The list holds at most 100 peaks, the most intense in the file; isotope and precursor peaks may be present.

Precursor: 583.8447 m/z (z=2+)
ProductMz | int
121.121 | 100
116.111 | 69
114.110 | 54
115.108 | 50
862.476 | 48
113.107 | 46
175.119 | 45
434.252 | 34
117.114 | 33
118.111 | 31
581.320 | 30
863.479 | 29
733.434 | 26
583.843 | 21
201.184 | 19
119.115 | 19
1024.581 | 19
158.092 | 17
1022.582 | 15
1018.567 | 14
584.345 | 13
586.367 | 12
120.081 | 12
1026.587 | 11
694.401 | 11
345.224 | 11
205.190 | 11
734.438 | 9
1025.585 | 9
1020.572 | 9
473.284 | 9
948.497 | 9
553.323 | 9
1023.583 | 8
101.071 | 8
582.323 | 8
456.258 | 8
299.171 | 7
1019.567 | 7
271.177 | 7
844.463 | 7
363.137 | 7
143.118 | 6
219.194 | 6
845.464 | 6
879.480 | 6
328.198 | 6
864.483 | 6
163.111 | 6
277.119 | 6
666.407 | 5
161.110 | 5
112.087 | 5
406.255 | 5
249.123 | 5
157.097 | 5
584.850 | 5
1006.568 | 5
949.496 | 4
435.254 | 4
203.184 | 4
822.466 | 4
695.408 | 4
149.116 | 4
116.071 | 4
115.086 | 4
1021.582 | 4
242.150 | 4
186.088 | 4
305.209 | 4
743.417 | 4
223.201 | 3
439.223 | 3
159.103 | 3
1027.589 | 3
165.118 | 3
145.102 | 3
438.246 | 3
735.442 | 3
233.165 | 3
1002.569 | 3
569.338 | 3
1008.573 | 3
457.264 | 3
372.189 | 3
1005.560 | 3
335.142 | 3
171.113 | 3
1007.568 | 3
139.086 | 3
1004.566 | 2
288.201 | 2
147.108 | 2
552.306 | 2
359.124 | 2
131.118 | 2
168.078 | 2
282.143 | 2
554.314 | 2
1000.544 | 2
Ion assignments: reporter ion (121.121); reporter ion (116.111); reporter ion (114.110); reporter ion (115.108); b5-NH3 (862.476); reporter ion (113.107); y1 (175.119); b1 (434.252); reporter ion (117.114); reporter ion (118.111); b2 (581.320); b5-NH3 isotope (863.479); y6 (733.434); p++ (583.843); reporter ion (119.115); y1-NH3 (158.092); p++ isotope (584.345); y5 (586.367); b3 (694.401); y3 (345.224); y6 isotope (734.438); y4 (473.284); a2 (553.323); imm Q (101.071); b2 isotope (582.323); y4-NH3 (456.258); internal LQG (299.171); y2-NH3 (271.177); internal GL-CO (143.118); b5 (879.480); y3-NH3 (328.198); b5-NH3 2nd isotope (864.483); a3 (666.407); imm R-NH3 (112.087); a1 (406.255); p++ 2nd isotope (584.850); b1 isotope (435.254); b4 (822.466); b3 isotope (695.408); internal LQ (242.150); internal QG (186.088); y6 2nd isotope (735.442); y5-NH3 (569.338); y4-NH3 isotope (457.264); internal GL (171.113); y2 (288.201)
Top candidate: [+304.2054]-EFLQGLR
Est. probability: 99%
Modifications: an iTRAQ 8-plex tag on the N-terminus
Molecular formula: C46[13C]7H87N14[15N]O14
Cleavages seen: 6 of 6
Order taken from the database: none

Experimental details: This one is from Phaeodactylum tricornutum. Protease for the digest: trypsin. Instrument: LTQ Orbitrap Velos.